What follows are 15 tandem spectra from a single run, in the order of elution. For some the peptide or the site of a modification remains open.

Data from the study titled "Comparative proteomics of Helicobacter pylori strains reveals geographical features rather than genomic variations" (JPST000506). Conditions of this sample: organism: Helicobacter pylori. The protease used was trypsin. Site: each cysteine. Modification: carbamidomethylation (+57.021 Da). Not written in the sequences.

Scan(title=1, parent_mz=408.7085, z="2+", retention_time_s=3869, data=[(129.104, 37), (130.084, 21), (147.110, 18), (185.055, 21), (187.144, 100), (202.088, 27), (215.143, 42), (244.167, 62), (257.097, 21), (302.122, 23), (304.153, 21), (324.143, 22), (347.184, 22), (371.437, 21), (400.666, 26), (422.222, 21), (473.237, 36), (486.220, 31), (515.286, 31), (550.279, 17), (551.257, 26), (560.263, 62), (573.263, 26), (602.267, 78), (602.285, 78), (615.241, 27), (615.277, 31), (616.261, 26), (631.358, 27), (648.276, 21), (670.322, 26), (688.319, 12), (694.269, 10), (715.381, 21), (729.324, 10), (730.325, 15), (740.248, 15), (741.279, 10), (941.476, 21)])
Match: TLENDPK
Confidence: 0.65
Fragment annotation: y1-H2O 129.104, y1 147.110, a2 187.144, b2 215.143, y2 244.167, y4 473.237, b5 573.263, y5 602.285, b6 670.322, y6 715.381

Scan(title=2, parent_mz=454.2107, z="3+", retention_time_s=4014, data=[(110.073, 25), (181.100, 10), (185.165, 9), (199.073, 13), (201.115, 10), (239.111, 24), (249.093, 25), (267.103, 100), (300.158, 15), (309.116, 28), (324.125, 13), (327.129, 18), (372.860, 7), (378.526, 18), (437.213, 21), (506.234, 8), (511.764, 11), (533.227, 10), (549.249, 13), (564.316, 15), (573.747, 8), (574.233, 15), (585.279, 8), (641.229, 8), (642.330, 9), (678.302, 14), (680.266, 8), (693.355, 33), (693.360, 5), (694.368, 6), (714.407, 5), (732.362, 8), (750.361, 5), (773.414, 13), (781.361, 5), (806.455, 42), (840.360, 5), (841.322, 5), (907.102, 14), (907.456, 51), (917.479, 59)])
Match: no confident match

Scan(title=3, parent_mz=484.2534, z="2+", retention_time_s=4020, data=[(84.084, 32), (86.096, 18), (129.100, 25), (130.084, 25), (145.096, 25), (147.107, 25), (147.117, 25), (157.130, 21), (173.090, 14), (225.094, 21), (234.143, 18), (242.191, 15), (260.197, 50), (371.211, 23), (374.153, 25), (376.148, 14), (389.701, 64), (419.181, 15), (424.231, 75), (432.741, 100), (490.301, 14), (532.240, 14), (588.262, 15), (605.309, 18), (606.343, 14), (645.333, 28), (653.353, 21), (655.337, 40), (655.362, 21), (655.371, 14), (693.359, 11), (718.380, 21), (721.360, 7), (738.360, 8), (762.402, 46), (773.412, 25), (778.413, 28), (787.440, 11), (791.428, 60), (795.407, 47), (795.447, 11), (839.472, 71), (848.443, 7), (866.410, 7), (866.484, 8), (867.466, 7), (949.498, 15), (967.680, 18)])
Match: unidentified

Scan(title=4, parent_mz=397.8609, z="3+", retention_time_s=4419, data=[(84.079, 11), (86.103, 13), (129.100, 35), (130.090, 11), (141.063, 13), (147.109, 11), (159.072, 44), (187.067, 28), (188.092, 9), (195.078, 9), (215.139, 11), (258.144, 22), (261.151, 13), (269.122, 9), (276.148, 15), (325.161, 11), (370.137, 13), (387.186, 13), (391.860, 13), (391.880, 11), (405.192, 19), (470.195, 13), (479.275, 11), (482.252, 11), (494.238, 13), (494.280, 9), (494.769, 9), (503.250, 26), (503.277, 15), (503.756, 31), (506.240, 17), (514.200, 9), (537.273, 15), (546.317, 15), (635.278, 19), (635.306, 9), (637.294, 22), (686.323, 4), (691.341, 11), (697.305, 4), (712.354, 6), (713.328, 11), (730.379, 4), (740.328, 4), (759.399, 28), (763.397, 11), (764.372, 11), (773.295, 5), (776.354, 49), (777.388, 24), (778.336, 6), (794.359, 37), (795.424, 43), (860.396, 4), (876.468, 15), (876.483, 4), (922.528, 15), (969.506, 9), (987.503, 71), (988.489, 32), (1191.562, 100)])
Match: GEELKETEEK
Confidence: 0.95
Theoretical neutral mass: 1190.5667 Da; Matched intensity: 47%
Fragment annotation: immonium K-NH3 84.079, y1-H2O 129.100, y1 147.109, a2 159.072, b2 187.067, y2-H2O 258.144, y2 276.148, y3-H2O 387.186, p-H2O 3+ 391.860, y3 405.192, y8-H2O 2+ 494.238, y8 2+ 503.250, y8 2+ M+1 503.756, y4 506.240, y5 635.278, b6 686.323, y7 876.468, y8-H2O 987.503, p 1191.562

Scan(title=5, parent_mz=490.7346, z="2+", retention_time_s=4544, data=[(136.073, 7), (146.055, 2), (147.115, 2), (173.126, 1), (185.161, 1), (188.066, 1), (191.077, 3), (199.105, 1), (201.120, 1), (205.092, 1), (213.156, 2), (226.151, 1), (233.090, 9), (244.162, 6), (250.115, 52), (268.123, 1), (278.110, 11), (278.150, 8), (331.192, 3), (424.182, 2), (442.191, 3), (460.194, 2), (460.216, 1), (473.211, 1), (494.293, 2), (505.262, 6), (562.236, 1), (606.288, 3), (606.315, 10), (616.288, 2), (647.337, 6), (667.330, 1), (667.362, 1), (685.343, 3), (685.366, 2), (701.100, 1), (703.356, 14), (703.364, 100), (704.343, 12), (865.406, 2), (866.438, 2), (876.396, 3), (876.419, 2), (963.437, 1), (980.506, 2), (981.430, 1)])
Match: NYPTSSSPK
Confidence: 0.99
Theoretical neutral mass: 979.4611 Da; Matched intensity: 66%; Protein match: Phosphoribosylamine--glycine ligase (purD, O25817); Position in protein: 336-344
Fragment annotation: immonium Y 136.073, y1 147.115, y2 244.162, a2 250.115, b2 278.110, y3 331.192, y5 505.262, y6 606.315, y7-H2O 685.343, y7 703.364, y8 866.438

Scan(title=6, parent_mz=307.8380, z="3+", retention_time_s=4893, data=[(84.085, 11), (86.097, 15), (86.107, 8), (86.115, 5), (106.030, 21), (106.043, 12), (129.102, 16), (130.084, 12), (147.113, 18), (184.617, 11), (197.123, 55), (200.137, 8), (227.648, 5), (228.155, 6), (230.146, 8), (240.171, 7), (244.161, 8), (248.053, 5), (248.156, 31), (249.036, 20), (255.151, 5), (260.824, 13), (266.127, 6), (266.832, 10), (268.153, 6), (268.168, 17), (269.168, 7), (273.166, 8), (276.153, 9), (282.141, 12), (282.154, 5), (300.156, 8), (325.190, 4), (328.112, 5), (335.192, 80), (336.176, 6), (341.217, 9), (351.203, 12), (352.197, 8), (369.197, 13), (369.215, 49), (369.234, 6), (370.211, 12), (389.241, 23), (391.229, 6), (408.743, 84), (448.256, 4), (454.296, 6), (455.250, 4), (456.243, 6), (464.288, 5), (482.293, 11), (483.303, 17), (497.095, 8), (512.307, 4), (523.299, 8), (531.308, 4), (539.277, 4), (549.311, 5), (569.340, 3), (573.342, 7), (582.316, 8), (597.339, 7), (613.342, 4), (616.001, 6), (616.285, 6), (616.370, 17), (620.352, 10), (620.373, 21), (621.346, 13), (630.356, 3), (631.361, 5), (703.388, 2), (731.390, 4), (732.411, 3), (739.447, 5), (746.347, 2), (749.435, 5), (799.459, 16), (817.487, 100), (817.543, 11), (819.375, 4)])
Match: unknown

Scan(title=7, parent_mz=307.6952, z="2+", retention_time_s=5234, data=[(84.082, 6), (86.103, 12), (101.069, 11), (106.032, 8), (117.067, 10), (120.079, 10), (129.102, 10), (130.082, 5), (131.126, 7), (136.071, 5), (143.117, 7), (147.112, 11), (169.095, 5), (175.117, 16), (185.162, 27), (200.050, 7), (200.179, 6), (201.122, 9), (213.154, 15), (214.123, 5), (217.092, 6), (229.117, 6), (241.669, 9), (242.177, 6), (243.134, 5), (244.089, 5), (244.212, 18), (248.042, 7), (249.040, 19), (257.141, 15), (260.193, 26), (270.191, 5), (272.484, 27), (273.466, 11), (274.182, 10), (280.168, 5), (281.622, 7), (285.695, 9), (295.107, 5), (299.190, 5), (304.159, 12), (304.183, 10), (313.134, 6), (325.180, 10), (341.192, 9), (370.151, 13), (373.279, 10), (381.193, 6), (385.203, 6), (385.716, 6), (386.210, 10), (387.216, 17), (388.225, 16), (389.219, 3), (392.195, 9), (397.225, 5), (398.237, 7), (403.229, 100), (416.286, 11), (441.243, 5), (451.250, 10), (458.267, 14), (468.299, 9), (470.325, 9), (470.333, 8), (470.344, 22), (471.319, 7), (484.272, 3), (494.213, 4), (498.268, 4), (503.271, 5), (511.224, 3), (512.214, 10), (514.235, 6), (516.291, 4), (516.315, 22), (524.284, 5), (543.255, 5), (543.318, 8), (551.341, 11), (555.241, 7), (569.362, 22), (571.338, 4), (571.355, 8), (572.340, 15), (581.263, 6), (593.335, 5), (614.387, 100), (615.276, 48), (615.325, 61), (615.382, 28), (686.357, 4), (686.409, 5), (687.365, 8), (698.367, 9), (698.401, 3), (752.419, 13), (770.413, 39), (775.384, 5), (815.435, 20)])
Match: unidentified

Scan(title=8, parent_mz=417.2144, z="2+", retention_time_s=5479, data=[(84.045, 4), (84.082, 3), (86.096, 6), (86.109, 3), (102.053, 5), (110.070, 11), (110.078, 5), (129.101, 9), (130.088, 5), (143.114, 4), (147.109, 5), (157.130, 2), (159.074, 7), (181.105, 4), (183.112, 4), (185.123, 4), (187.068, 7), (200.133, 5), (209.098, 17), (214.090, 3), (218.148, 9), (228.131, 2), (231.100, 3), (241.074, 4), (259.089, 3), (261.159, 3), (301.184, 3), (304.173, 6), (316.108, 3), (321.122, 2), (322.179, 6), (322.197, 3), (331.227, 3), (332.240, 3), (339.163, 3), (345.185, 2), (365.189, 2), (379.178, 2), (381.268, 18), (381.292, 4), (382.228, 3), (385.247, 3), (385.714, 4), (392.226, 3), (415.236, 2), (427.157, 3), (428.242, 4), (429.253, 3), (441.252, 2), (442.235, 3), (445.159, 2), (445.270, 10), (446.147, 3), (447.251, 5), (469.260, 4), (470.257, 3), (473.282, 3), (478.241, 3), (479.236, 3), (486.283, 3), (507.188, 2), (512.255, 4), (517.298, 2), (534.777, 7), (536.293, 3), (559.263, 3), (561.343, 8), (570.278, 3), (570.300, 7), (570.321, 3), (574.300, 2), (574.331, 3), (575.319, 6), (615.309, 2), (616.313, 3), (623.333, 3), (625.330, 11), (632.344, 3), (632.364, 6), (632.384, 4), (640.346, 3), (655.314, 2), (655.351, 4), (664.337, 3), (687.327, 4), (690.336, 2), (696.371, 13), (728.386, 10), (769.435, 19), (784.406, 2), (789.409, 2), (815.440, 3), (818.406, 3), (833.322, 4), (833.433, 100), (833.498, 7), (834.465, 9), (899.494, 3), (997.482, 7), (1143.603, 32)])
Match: HAIFM(+15.99)AK
Confidence: 0.90
Theoretical neutral mass: 832.4265 Da; Matched intensity: 34%
Fragment annotation: immonium K-NH3 84.082, immonium L/I 86.096, immonium H 110.070, y1-H2O 129.101, y1-NH3 130.088, a2 181.105, y2 218.148, b3-H2O 304.173, y3 365.189, b4 469.260, y4 512.255, y5-CH4SO 561.343, b6-CH4SO 623.333, y5 625.330, b6 687.327, y6 696.371, p 833.433

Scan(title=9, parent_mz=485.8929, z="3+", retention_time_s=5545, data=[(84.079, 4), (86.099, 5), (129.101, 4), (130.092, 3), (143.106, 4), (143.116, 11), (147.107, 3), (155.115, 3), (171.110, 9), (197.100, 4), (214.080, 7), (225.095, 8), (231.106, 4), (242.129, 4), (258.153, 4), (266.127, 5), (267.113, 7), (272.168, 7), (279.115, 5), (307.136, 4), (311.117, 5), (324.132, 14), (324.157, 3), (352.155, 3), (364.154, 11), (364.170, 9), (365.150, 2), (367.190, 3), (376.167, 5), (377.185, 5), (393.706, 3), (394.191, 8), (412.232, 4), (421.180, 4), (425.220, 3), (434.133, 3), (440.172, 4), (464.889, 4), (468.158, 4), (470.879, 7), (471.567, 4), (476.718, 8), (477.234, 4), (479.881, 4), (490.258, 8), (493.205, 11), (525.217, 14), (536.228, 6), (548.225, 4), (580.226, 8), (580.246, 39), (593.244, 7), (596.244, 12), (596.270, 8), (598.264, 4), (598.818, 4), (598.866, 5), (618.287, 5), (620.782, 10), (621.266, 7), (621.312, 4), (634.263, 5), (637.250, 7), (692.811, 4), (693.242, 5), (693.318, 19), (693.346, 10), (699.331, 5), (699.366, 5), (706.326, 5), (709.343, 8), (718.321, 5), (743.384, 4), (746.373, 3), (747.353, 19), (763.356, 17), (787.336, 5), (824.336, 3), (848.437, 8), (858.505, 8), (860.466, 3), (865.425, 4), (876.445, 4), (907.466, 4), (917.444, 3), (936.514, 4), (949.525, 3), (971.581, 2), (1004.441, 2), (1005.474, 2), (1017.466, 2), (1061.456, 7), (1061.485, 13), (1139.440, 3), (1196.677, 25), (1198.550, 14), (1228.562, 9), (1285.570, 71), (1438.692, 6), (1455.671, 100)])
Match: no peptide assigned

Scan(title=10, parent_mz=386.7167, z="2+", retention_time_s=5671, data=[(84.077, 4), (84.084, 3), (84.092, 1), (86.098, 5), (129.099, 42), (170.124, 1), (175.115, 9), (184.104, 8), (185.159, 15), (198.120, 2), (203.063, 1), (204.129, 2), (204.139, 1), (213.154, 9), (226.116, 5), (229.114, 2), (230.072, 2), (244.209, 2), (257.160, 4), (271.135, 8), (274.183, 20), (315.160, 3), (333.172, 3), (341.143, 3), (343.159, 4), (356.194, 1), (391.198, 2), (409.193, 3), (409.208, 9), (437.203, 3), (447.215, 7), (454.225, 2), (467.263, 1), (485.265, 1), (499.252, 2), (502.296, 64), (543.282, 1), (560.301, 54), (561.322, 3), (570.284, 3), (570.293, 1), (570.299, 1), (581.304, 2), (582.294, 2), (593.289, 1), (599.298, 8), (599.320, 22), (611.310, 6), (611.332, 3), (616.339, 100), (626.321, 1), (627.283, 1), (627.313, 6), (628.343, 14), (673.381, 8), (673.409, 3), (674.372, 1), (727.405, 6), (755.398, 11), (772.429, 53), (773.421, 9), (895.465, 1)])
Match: unassigned

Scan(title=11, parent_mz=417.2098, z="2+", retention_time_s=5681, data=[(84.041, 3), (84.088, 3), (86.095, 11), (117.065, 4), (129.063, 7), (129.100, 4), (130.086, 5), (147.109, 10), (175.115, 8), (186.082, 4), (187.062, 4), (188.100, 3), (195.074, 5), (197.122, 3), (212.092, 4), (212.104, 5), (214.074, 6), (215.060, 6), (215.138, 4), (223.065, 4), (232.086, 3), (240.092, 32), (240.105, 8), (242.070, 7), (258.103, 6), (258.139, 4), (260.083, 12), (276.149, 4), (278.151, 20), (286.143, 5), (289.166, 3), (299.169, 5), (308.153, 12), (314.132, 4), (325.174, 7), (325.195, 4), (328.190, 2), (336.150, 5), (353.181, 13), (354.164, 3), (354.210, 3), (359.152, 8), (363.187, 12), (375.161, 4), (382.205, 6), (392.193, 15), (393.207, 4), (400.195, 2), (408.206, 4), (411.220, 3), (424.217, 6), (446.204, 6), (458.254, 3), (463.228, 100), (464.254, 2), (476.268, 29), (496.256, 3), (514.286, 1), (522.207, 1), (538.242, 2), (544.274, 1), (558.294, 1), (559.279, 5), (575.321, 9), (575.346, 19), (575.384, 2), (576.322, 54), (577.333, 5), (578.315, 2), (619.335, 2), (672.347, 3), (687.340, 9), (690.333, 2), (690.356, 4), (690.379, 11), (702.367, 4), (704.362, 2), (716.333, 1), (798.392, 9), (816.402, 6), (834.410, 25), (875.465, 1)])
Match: EQIANMK
Confidence: 0.85
Theoretical neutral mass: 832.4113 Da; Matched intensity: 38%
Fragment annotation: immonium L/I 86.095, y1-NH3 130.086, y2 278.151, internal IAN 299.169, b3-H2O 353.181, b3-NH3 354.164, y3 392.193, p-H2O 2+ 408.206, b4-H2O 424.217, y4-NH3 446.204, y4 463.228, y5 576.322, y6-NH3 687.340

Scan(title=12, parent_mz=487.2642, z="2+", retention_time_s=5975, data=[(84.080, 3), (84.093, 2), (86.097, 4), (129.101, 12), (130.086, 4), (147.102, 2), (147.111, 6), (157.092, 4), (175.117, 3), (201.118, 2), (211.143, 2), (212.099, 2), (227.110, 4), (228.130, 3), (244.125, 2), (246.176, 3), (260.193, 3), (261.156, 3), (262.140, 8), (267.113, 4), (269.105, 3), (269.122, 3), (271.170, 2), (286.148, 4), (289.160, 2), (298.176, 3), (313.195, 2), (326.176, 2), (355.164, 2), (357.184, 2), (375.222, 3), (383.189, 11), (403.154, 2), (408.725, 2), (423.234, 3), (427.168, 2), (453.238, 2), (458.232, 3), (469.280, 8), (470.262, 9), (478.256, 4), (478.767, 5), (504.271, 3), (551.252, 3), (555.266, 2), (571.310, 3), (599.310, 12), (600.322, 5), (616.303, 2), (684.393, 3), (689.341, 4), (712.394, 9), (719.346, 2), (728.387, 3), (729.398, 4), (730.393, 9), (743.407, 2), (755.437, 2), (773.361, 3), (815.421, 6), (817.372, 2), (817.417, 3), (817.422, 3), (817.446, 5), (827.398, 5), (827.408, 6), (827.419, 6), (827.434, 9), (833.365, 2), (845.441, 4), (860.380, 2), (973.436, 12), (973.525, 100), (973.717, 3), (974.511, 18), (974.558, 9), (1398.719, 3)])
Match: ERAIEIDK
Confidence: 0.90
Theoretical neutral mass: 972.5240 Da; Matched intensity: 48%; Protein match: DUF814 domain-containing protein (C2842_07235, A0AAC8N2F3); Position in protein: 249-256
Fragment annotation: immonium K-NH3 84.080, immonium L/I 86.097, y1-H2O 129.101, y1-NH3 130.086, y1 147.111, y2-H2O 244.125, y2 262.140, b2-NH3 269.122, b2 286.148, b3 357.184, y3 375.222, b4-NH3 453.238, b4 470.262, p-H2O 2+ 478.256, y4 504.271, b5 599.310, y5-NH3 600.322, b6 712.394, b7 827.419, p 973.525

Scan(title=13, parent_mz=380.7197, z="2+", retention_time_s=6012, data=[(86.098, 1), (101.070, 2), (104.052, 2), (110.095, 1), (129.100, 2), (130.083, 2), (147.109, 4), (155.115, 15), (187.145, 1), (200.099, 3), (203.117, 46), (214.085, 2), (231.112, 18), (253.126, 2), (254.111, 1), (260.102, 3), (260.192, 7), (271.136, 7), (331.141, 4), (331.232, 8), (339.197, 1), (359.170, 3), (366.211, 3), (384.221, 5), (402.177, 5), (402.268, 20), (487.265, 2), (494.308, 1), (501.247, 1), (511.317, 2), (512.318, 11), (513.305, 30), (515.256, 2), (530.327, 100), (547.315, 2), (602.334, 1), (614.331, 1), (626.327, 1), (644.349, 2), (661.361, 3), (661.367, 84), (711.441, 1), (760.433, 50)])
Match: VMQAALK
Confidence: 0.99
Theoretical neutral mass: 759.4313 Da; Matched intensity: 88%; Protein match: Small ribosomal subunit protein uS3 (rpsC, P56010); Position in protein: 137-143
Fragment annotation: immonium L/I 86.098, immonium Q 101.070, immonium M 104.052, y1-H2O 129.100, y1 147.109, a2 203.117, b2 231.112, internal MQ 260.102, y2 260.192, internal QAA 271.136, internal MQA 331.141, y3 331.232, b3 359.170, internal QAAL 384.221, internal MQAA 402.177, y4 402.268, b5 501.247, y5-NH3 513.305, y5 530.327, b6 614.331, y6-NH3 644.349, y6 661.367, p 760.433

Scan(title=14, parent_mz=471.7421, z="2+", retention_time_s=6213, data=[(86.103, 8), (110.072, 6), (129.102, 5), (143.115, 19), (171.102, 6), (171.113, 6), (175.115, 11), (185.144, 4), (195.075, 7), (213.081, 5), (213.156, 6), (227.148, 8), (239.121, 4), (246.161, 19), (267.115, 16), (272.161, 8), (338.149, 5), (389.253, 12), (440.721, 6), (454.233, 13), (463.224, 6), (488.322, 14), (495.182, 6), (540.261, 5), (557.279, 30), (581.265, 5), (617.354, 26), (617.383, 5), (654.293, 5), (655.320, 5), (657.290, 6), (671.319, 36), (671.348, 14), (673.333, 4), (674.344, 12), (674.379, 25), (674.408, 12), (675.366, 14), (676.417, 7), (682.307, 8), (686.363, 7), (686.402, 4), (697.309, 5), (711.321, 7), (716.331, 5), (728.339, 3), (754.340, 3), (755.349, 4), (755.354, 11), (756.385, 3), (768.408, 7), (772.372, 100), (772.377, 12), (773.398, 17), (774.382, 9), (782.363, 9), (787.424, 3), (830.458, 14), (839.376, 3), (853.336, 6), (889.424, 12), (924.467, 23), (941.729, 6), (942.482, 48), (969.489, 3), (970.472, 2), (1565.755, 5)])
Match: no confident match

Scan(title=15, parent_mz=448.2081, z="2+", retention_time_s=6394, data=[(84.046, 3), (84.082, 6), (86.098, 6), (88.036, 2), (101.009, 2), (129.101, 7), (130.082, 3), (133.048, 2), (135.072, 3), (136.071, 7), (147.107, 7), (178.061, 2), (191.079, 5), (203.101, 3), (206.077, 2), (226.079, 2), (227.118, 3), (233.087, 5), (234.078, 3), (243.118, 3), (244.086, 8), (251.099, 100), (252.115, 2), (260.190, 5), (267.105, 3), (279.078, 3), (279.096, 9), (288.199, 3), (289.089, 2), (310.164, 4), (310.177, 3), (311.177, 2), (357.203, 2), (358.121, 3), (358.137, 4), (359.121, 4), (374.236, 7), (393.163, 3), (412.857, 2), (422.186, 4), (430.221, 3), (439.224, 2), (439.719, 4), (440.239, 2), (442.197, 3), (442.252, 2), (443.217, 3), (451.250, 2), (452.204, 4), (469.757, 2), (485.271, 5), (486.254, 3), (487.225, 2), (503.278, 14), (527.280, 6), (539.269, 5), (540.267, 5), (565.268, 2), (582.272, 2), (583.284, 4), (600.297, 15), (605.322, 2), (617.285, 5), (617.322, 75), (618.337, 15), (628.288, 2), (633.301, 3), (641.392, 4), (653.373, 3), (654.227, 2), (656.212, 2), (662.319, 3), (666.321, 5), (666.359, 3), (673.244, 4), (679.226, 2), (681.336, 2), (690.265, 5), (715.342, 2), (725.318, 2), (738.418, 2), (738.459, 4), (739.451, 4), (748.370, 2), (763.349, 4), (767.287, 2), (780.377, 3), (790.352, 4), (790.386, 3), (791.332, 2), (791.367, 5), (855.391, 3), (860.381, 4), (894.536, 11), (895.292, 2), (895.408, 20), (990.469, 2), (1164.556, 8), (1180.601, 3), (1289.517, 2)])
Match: DYNENLK
Confidence: 0.75
Fragment annotation: immonium L/I 86.098, y1-H2O 129.101, a2 251.099, y2 260.190, b2 279.096, y3 374.236, y4-H2O 485.271, y4-NH3 486.254, y4 503.278, y5-NH3 600.297, y5 617.322, y6-NH3 763.349, y6 780.377, p 895.408